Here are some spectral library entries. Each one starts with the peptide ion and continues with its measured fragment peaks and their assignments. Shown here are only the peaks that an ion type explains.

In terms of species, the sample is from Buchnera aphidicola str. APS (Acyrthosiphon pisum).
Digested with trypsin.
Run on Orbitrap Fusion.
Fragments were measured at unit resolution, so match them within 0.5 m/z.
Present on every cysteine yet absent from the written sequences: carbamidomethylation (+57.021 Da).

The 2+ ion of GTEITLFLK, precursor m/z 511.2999
- 120.10/293 Imm-F
- 129.09/223 y(1)-H2O
- 131.12/564 a(2)
- 141.10/548 b(2)-H2O
- 147.08/349 y(1)
- 159.12/485 b(2)
- 242.15/202 y(2)-H2O
- 260.25/367 y(2)
- 270.11/506 b(3)-H2O
- 288.14/211 b(3)
- 311.21/175 y(5)(2+)
- 407.33/561 y(3)
- 520.42/336 y(4)
- 621.48/999 y(5)
- 622.49/169 y(5)+i
- 734.55/647 y(6)
- 735.59/165 y(6)+i
- 845.63/135 y(7)-H2O
- 863.62/652 y(7)
- 864.68/208 y(7)+i
Estimated probability: 99%

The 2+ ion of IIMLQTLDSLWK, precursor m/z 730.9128
- 147.13/199 y(1)
- 159.06/300 Imm-W
- 199.18/999 a(2)
- 227.20/769 b(2)
- 333.15/299 y(2)
- 358.19/363 b(3)
- 648.40/215 y(5)
- 862.46/351 y(7)
- 990.62/255 y(8)
- 1103.68/296 y(9)
- 1234.78/571 y(10)
Estimated probability: 99%

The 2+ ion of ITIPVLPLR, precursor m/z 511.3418
- 175.17/81 y(1)
- 187.11/97 a(2)
- 197.12/291 b(2)-H2O
- 215.13/117 b(2)
- 310.16/126 b(3)-H2O
- 347.81/340 y(6)(2+)
- 368.34/79 y(3)-NH3
- 385.33/108 y(3)
- 404.39/38 y(7)(2+)
- 481.38/28 y(4)-NH3
- 498.40/180 y(4)
- 499.55/28 y(4)+i
- 597.50/110 y(5)
- 694.54/999 y(6)
- 695.52/214 y(6)+i
- 807.64/86 y(7)
- 808.71/37 y(7)+i
- 908.76/50 y(8)
Estimated probability: 99%

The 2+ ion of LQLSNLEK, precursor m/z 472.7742
- 129.10/802 y(1)-H2O
- 147.20/515 y(1)
- 225.11/321 b(2)-NH3
- 242.11/562 b(2)
- 276.14/297 y(2)
- 389.28/250 y(3)
- 407.32/263 y(7)-H2O(2+)
- 590.34/401 y(5)
- 703.45/999 y(6)
- 704.46/226 y(6)+i
- 831.59/322 y(7)
Estimated probability: 99%

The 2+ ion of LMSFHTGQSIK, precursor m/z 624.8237
- 110.25/274 Imm-H
- 120.13/359 Imm-F
- 129.18/654 y(1)-H2O
- 147.10/718 y(1)
- 217.15/999 a(2)
- 245.15/390 b(2)
- 260.17/204 y(2)
- 332.20/225 b(3)
- 347.26/350 y(3)
- 385.93/361 y(7)(2+)
- 459.44/204 y(8)(2+)
- 532.41/358 y(5)
- 559.53/205 y(10)-H2O(2+)
- 568.28/464 y(10)(2+)
- 633.48/733 y(6)
- 770.52/525 y(7)
- 771.51/287 y(7)+i
- 1004.54/534 y(9)
Estimated probability: 99%

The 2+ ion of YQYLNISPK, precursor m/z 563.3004
- 129.21/427 y(1)-H2O
- 147.10/368 y(1)
- 244.18/519 y(2)
- 275.07/303 b(2)-NH3
- 292.23/640 b(2)
- 331.22/525 y(3)
- 558.44/213 y(5)
- 671.50/265 y(6)
- 834.53/999 y(7)
- 835.60/293 y(7)+i
- 945.57/331 y(8)-NH3
Estimated probability: 99%